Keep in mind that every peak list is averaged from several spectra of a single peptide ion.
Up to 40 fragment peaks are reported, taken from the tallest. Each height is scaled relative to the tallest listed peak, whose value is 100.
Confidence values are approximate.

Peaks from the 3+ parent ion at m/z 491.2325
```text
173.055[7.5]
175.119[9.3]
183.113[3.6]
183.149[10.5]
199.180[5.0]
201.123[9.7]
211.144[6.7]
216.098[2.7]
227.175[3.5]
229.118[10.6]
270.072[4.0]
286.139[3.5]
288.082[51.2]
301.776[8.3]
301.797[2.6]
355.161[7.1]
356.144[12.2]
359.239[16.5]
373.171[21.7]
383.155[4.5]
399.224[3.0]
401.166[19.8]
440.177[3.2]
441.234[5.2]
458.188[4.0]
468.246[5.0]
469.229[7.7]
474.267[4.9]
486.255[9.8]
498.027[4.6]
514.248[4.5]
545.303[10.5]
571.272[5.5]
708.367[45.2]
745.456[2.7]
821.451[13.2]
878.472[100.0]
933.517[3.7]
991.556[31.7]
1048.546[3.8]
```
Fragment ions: y1 = 175.119, y3 = 359.239, y4 = 474.267, y5 = 545.303, b2 = 173.055, b3 = 288.082, b4 = 401.166, b5 = 514.248, b6 = 571.272, b3-H2O = 270.072, b4-H2O = 383.155, a4 = 373.171, a5 = 486.255, internal DLLG = 399.224
Candidates: {"GDDLLGIY[Phospho]ADAIR": "99%"}
Elemental formula: C61H99N16O24P
Theoretical neutral mass: 1470.6756 Da
Backbone bonds with an ion: 9 of 12
Protein: Nicotinate phosphoribosyltransferase (pncB, P18133)
Residues: 43-55
Order not fixed by the main ion series: G1-D2, I7-Y8, A11-I12

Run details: The biological source of the sample is Escherichia coli. Fragment ions were generated by HCD.